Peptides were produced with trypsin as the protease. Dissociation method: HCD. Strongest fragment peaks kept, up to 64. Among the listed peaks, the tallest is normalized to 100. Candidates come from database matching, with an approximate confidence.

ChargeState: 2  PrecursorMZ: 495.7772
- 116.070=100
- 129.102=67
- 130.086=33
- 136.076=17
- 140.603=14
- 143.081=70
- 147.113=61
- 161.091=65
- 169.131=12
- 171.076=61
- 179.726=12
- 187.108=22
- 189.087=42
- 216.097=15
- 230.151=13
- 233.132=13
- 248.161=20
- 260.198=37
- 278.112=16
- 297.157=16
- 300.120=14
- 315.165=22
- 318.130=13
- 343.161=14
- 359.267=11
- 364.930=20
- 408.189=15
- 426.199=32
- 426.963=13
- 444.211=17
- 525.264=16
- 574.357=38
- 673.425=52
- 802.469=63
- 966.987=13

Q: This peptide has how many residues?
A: The peptide has 9 residues.

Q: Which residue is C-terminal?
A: That is lysine (K).

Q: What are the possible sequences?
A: STEVNTVLK (confidence 0.99)

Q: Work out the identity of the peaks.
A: 129.102 = y1-H2O; 130.086 = y1-NH3; 147.113 = y1; 161.091 = a2; 171.076 = b2-H2O; 189.087 = b2; 216.097 = internal NT; 260.198 = y2; 297.157 = internal VNT-H2O; 300.120 = b3-H2O; 315.165 = internal VNT; 318.130 = b3; 343.161 = internal EVN; 359.267 = y3; 444.211 = internal TEVN; 574.357 = y5; 673.425 = y6; 802.469 = y7

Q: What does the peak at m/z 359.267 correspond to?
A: m/z 359.267 is identified as y3, representing the last 3 residues (VLK), charge 1+.

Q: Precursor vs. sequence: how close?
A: The calculated m/z comes out at 495.7769, for an error of +0.5 ppm.

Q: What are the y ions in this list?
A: y1, y2, y3, y5, y6 and y7.

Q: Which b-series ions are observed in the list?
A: b2 and b3.